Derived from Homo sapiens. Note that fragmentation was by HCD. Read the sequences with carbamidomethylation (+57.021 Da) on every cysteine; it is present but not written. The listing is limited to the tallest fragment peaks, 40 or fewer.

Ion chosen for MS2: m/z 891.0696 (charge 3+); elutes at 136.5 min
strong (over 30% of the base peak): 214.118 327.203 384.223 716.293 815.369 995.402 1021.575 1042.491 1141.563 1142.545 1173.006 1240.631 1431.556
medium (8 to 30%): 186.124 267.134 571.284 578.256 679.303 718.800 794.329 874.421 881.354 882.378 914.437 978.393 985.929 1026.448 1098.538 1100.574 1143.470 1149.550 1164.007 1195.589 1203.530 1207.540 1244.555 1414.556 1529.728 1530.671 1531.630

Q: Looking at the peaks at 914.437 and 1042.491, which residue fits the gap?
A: Difference 128.054, in line with glutamine (Q) (residue mass 128.059).

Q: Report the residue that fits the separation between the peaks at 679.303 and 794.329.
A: Here the gap is 115.026, a match for aspartate (D) with its residue mass of 115.027.

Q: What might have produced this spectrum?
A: [Carbamyl]-GILGYTEHQVVSSDFNSDTHSSTF
Match probability: 99%

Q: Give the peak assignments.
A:
267.134 → y2
578.256 → y5
679.303 → y6
794.329 → y7
881.354 → y8
995.402 → y9
1431.556 → y13
716.293 → y13(2+)
1173.006 → y21(2+)
214.118 → b2
327.203 → b3
384.223 → b4
914.437 → b8
1042.491 → b9
1141.563 → b10
571.284 → b10(2+)
1240.631 → b11
1529.728 → b14
1164.007 → y21-18(2+)
1244.555 → b23-18(2+)
186.124 → a2

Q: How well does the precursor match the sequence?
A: The computed m/z is 891.0684; the error is therefore +1.3 ppm.

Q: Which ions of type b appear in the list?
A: b2, b3, b4, b8, b9, b10, b11 and b14.

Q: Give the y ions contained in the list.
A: y2, y5, y6, y7, y8, y9, y13 and y21.

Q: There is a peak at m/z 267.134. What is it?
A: That's y2 at m/z 267.134, in other words the last 2 residues (TF), charge 1+.